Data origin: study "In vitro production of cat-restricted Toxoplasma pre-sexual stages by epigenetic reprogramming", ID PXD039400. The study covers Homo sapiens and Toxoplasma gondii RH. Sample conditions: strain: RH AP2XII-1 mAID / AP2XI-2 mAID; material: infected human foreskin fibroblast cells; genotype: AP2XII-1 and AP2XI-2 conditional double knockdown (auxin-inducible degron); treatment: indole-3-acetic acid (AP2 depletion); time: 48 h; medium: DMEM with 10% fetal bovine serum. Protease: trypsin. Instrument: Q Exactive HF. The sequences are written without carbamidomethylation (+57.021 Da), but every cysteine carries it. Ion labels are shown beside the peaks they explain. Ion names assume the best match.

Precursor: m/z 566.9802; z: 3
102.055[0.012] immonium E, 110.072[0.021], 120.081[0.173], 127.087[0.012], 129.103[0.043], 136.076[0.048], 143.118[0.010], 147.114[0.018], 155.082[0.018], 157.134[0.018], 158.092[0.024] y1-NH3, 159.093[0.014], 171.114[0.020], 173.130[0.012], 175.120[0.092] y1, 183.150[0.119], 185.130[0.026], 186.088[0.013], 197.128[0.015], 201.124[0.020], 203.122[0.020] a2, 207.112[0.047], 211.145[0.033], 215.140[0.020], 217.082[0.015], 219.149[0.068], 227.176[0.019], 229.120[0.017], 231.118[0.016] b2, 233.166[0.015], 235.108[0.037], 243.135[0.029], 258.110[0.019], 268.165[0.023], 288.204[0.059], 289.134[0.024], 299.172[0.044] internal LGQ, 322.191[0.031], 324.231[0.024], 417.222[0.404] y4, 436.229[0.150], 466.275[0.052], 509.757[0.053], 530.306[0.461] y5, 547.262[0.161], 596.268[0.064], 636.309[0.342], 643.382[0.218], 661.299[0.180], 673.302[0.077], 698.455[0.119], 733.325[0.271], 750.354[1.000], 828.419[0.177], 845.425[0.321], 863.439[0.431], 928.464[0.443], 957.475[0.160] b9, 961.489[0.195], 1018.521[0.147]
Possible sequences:
1) MVLGQLADEVLLGGQR (90%)
Modifications: none | Calculated monoisotopic mass: 1697.9134 Da | Precursor mass error: +3.1 ppm | Backbone bonds with an ion: 5 of 15 | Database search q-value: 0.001 | Protein: Epimerase family protein (BN1205_005720, A0A125YV40) | Location: 500-515 | Taxon: Toxoplasma gondii | Measured neutral mass: 1697.919 Da